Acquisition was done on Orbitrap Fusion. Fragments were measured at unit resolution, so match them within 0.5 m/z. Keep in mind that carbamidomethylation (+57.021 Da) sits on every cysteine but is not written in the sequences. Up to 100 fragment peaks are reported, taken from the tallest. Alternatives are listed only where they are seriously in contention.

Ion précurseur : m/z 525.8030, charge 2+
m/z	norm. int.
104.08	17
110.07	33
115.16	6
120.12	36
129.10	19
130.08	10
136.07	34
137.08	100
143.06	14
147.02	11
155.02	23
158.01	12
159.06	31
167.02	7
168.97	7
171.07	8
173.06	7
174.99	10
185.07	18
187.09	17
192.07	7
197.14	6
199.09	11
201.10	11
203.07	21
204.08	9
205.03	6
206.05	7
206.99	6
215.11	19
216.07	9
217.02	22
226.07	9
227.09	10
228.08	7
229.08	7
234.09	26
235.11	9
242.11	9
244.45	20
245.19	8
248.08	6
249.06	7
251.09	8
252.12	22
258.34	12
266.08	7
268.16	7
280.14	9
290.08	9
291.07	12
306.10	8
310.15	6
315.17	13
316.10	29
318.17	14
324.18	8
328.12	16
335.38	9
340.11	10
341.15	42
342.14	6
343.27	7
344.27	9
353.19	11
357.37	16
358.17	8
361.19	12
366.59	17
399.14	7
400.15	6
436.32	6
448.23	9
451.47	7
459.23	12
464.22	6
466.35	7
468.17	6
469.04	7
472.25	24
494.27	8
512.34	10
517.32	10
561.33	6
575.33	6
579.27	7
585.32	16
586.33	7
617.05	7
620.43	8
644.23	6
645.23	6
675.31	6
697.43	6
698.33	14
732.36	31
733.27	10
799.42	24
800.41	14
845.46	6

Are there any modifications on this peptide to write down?
Yes, namely a heavy SILAC label on K2 and a heavy SILAC label on K8.

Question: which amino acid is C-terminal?
Lysine [K].

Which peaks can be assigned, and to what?
155.02 is y1+; 341.15 is y2+; 472.25 is y3+; 585.32 is y4+; 698.33 is y5+; 799.42 is y6+; 252.12 is b2+; 353.19 is b3+; 466.35 is b4+; 579.27 is b5+; 137.08 is y1-H2O+; 324.18 is y2-NH3+; 234.09 is b2-H2O+; 448.23 is b4-H2O+; 561.33 is b5-H2O+; 104.08 is immonium M; 159.06 is immonium W; 586.33 is y4+ M+1; 800.41 is y6+ M+1

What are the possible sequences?
- DK[Label:13C(6)15N(2)]TIIMWK[Label:13C(6)15N(2)]: confident, 99%

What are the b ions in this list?
b2, b3, b4 and b5.

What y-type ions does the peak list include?
y1, y2, y3, y4, y5 and y6.

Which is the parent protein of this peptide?
Small ribosomal subunit protein RACK1 (RACK1, P63244), residues 37 to 44.